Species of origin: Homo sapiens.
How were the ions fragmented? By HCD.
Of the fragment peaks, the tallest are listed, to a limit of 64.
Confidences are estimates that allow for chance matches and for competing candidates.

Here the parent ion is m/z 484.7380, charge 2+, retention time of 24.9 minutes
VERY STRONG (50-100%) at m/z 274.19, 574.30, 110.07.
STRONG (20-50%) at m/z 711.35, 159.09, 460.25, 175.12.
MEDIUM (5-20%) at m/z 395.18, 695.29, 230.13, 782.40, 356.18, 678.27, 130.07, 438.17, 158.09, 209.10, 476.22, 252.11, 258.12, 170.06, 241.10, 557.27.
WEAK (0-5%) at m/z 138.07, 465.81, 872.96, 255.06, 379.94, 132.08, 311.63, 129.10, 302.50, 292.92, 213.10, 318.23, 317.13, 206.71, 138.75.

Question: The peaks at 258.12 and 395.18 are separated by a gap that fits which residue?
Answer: Here the gap is 137.06, a match for histidine (H) with its residue mass of 137.06.

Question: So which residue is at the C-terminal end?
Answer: R, that is, arginine.

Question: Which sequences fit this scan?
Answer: WAHNGEVR, very strong, 99%

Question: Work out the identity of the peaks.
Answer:
mz,ion
175.12,y1
274.19,y2
460.25,y4
574.30,y5
711.35,y6
356.18,y6^2
782.40,y7
258.12,b2
395.18,b3
695.29,b6
158.09,y1-17
557.27,y5-17
678.27,b6-17
230.13,a2
476.22,prec-17^2
209.10,internal AH
252.11,internal HN
438.17,internal HNGE
110.07,imm. H
159.09,imm. W

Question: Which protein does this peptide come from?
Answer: Protocadherin beta-15 (PCDHB15, Q9Y5E8), residues 618 to 625; the same sequence is also encoded elsewhere (other genes: 14).

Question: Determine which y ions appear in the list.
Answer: y1, y2, y4, y5, y6 and y7.

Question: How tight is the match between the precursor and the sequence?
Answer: Theoretical m/z 484.7385; mass error -1.0 ppm.